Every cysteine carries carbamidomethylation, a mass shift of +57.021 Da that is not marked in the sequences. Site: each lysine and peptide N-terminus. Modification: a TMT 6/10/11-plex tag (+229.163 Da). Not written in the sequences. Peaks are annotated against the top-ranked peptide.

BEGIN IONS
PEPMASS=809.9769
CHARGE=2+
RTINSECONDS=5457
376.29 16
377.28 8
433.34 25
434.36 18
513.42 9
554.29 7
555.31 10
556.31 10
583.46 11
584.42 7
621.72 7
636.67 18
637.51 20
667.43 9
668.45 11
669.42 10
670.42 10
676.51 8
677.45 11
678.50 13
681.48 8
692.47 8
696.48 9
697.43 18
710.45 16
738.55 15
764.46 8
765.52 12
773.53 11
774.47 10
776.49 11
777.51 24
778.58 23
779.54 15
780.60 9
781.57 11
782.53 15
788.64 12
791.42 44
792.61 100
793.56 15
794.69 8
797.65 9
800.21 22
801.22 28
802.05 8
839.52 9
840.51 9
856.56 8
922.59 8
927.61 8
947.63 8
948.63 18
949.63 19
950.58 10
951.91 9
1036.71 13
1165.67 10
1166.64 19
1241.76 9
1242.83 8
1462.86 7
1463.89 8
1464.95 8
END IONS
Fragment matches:
| m/z | ion |
|---|---|
| 856.56 | y8 |
| 927.61 | y9 +A |
| 692.47 | b4 |
| 839.52 | y8-NH3 |
| 801.22 | precursor-H2O²⁺ |
Peptide: TFTIANVIAQVGR [35%]; alternatively VRALEEANMK [5%]
Neutral mass: 1617.939 Da

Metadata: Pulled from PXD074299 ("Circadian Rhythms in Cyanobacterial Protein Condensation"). Sample origin: Synechococcus elongatus PCC 7942 = FACHB-805. Pellet and supernatant proteins chloroform-methanol extracted, trypsin digested, TMT labelled and fractionated; nano C18 Reprosil column, 180 min ACN gradient, Orbitrap Fusion Lumos DDA top20 HCD. Sample details: strain: PCC 7942; time: dusk; extract: insoluble pellet fraction. The enzyme used for digestion was trypsin. Instrument: Orbitrap Fusion Lumos; fragmentation: CID. Fragments were measured at unit resolution, so match them within 0.5 m/z.